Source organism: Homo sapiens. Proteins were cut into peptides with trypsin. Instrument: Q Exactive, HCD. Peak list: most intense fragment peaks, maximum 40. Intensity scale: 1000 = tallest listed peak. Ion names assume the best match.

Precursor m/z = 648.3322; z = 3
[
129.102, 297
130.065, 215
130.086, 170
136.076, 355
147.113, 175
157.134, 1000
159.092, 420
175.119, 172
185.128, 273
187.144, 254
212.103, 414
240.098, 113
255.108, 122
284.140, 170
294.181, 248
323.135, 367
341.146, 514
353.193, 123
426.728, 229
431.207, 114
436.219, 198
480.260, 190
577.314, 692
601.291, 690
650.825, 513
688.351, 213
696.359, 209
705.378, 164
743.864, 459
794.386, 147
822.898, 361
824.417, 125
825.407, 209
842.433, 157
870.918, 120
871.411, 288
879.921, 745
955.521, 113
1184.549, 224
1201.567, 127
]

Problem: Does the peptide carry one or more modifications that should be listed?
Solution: Nope.

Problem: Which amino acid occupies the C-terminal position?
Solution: Arginine (R).

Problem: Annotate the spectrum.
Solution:
- y1 +R, 175.12
- y6, 705.38
- y6^2+, 353.19
- y7^2+ +F, 426.73
- y10 +GYE, 1201.57
- y10^2+, 601.29
- y11^2+ +V, 650.83
- y12^2+ +W, 743.86
- y13^2+ +T, 794.39
- y14^2+ +G, 822.90
- y15^2+ +N, 879.92
- b2 +AI, 185.13
- y6-NH3, 688.35
- y10-NH3, 1184.55
- y15-H2O^2+, 870.92
- y15-NH3^2+, 871.41
- a2, 157.13
- Imm-Y, 136.08
- Imm-W, 159.09

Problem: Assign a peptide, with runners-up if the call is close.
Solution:
* AINGTWVGYEFPGYRGR 90%

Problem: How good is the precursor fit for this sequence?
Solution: +13.5 ppm, based on a calculated m/z of 648.3235.

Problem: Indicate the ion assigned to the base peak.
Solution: The annotation at m/z 157.134 is a2, which stands for the first 2 residues (AI), charge 1+, minus CO.